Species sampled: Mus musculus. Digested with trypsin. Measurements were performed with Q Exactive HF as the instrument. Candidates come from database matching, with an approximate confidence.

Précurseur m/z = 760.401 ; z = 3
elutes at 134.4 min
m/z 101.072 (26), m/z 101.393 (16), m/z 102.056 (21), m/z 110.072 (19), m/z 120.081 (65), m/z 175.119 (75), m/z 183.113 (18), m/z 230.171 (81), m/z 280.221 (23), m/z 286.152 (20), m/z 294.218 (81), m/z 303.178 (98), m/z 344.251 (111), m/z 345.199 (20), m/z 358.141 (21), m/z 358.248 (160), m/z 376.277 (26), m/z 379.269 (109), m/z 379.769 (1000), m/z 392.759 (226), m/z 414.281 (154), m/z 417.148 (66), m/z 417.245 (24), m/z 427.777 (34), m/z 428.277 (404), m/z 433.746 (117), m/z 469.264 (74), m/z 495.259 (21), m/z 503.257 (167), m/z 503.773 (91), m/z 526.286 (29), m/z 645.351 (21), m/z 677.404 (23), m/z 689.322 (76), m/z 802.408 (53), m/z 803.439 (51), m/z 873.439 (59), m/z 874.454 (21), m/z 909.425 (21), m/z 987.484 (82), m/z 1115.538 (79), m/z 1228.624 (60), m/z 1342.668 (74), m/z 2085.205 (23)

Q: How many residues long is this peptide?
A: 16 amino acid residues.

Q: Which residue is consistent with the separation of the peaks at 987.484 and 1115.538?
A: The residue matching the gap of 128.054 is glutamine (Q), residue mass 128.059.

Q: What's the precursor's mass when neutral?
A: 2278.181 Da, which is the difference m/z − 1.00728 multiplied by 3.

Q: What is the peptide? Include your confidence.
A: [TMT6plex]-K[TMT6plex]QC[Trioxidation]ANLQNAIADAEQR
Est. probability: 0.90

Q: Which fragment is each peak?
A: 101.07 [immonium Q], 102.06 [immonium E], 175.12 [y1], 230.17 [whole tag], 286.15 [y2-NH3], 294.22 [b1^2], 303.18 [y2], 358.25 [b2^2], 433.75 [b3^2], 469.26 [b4^2], 503.26 [y4], 526.29 [b5^2], 689.32 [y6], 802.41 [y7], 873.44 [y8], 987.48 [y9], 1115.54 [y10], 1228.62 [y11], 1342.67 [y12]

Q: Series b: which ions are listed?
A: b1, b2, b3, b4 and b5.

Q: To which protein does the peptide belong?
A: Keratin, type II cytoskeletal 5 (KRT5, P13647, Homo sapiens), residues 405 to 420.

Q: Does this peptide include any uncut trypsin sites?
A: missed=1; after K1.

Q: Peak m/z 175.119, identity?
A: What appears at m/z 175.119 is y1, namely the last residue (R), charge 1+.